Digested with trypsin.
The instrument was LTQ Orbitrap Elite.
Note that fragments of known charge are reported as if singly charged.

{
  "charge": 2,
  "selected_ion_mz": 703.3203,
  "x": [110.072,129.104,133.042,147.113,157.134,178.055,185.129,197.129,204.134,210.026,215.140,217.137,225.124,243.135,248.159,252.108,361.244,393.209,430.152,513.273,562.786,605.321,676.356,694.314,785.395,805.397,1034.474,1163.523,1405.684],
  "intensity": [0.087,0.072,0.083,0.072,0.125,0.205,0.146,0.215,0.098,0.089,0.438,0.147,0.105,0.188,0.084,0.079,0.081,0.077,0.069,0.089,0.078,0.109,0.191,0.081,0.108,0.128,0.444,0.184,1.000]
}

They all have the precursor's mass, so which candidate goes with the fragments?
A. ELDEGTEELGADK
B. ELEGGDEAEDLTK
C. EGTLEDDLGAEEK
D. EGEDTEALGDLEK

Answer: B (ELEGGDEAEDLTK). b and y ions matched in the spectrum: 3 for A, 9 for B, 1 for C and 1 for D.

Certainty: 99%
Interpreted peaks: 129.104 [y1-H2O]; 147.113 [y1]; 215.140 [a2]; 225.124 [b2-H2O]; 243.135 [b2]; 248.159 [y2]; 361.244 [y3]; 605.321 [y5]; 676.356 [y6]; 694.314 [p-H2O²⁺]; 805.397 [y7]; 1034.474 [y10]; 1163.523 [y11]